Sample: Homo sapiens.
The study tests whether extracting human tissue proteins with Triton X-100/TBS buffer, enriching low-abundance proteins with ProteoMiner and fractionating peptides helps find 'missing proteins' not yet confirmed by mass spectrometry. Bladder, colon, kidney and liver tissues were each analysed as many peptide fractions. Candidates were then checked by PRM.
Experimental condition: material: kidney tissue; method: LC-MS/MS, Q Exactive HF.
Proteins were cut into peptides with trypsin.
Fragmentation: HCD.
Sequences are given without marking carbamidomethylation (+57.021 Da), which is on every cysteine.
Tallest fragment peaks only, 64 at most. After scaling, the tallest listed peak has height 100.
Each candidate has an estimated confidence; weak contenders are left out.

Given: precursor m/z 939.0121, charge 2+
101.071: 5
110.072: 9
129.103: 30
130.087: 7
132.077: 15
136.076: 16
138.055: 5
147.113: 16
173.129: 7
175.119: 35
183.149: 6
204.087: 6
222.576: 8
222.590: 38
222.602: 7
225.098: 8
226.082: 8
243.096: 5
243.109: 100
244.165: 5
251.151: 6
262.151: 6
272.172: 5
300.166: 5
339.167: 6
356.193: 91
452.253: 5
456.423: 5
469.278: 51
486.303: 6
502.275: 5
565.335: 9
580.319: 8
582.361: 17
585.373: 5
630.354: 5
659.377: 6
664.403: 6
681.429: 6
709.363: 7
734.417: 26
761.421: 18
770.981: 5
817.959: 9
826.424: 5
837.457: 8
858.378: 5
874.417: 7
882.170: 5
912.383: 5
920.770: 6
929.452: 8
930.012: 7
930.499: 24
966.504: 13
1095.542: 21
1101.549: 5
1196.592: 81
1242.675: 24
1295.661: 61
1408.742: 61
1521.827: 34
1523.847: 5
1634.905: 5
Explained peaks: 101.07 imm. Q; 136.08 imm. Y; 175.12 y1; 225.10 b2-H2O; 226.08 b2-NH3; 243.11 b2; 339.17 b3-NH3; 356.19 b3; 452.25 b4-NH3; 469.28 b4; 565.34 b5-NH3; 580.32 y4; 582.36 b5; 664.40 b6-NH3; 681.43 b6; 709.36 y5; 761.42 y12++; 817.96 y13++; 837.46 y6; 930.01 precursor-H2O++; 930.50 precursor-NH3++; 966.50 y7; 1095.54 y8; 1196.59 y9; 1295.66 y10; 1408.74 y11; 1521.83 y12; 1634.91 y13
Rank 1: NQLLLVTEEKENYKR
How sure: 0.99
Formula: C82H137N23O27
Theoretical neutral mass: 1876.0054 Da
Precursor error: +2.2 ppm
Explained intensity: 69%
Backbone bonds with an ion: 11 of 14
Measured neutral mass: 1876.010 Da